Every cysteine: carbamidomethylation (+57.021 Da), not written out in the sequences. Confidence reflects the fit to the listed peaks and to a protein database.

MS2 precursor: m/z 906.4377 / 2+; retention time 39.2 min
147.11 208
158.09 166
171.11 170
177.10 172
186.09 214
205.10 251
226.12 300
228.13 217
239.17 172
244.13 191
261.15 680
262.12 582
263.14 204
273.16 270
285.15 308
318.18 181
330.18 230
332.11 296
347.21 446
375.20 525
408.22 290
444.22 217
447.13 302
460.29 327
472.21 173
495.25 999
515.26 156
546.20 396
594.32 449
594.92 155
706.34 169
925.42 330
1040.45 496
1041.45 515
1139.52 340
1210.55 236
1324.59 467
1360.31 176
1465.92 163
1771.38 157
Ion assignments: {"147.11": "y1", "261.15": "y2", "408.22": "y3", "495.25": "y4", "594.32": "y5", "925.42": "y8", "1040.45": "y9", "1139.52": "y10", "1210.55": "y11", "1324.59": "y12", "171.11": "b2", "318.18": "b3", "375.20": "b4", "244.13": "y2-NH3", "347.21": "a4", "158.09": "internal NA-CO", "177.10": "internal GF-CO", "186.09": "internal NA", "205.10": "internal GF", "228.13": "internal IN", "262.12": "internal FN", "285.15": "internal GIN", "332.11": "internal DTD", "447.13": "internal DTDD", "1041.45": "y9 13C"}
Candidate: IGFGINAVDTDDVSFNK
P(correct): 0.99
Formula: C80H122N20O28; Calculated monoisotopic mass: 1810.8737 Da; Bond coverage: 13 of 16; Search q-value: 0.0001; Source protein: Zoocin A peptidase family M23 (Fjoh_0119, A5FNQ4); Species: Flavobacterium johnsoniae

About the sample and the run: Species of origin: Flavobacterium johnsoniae UW101. Conditions of this sample: strain: UW101; material: soluble fraction; extract: SDS-PAGE gel bands, trypsin digest. The peptides result from digestion with trypsin. The peptides were measured on Orbitrap Fusion Lumos.